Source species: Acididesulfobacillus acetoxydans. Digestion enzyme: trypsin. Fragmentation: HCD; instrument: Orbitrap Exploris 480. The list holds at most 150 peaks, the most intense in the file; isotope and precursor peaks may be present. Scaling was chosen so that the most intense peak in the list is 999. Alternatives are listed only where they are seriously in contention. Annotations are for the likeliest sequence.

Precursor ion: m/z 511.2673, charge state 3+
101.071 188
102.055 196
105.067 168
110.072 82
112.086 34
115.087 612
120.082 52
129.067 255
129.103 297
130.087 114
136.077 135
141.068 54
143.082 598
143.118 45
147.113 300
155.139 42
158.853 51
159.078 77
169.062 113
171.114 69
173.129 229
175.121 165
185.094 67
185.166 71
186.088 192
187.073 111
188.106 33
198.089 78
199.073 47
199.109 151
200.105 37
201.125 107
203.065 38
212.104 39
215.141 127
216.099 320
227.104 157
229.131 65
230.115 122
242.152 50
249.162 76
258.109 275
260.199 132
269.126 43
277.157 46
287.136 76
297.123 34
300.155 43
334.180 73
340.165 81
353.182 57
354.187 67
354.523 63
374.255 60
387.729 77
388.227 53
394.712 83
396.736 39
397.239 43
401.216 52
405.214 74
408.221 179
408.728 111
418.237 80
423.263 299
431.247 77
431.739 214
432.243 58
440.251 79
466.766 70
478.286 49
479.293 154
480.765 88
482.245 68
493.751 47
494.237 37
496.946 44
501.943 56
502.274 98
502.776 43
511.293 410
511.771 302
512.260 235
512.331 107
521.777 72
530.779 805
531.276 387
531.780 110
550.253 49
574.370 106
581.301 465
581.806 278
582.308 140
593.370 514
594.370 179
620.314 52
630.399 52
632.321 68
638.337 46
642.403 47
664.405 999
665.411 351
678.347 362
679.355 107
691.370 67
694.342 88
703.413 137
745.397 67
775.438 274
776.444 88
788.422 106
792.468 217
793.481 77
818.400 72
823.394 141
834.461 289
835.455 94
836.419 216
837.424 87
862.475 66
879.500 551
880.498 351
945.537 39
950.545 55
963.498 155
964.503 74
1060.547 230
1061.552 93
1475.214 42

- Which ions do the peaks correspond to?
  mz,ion
175.121,y1
374.255,y3
574.370,y5
703.413,y6
834.461,y7
963.498,y8
482.245,y8++
1060.547,y9
530.779,y9++
581.301,y10++
129.067,b2
258.109,b3
408.728,y7-H2O++
521.777,y9-H2O++
353.182,b4-H2O
101.071,a2
230.115,a3
300.155,int. GEI
102.055,imm E
112.086,imm R-NH3
531.276,y9++ isotope
531.780,y9++ 2nd isotope
581.806,y10++ isotope
582.308,y10++ 2nd isotope
964.503,y8 isotope
1061.552,y9 isotope

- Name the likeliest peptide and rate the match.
  AGEITPEMETVAKR (confidence 0.99)
Likely co-fragmented peptide: AASQAGIYIK, charge 2, m/z 511.29; its peaks: b2 143.082, y1 147.113, y2 260.199, y3 423.263, y5 593.370, y6 664.405, y7 792.468, y8 879.500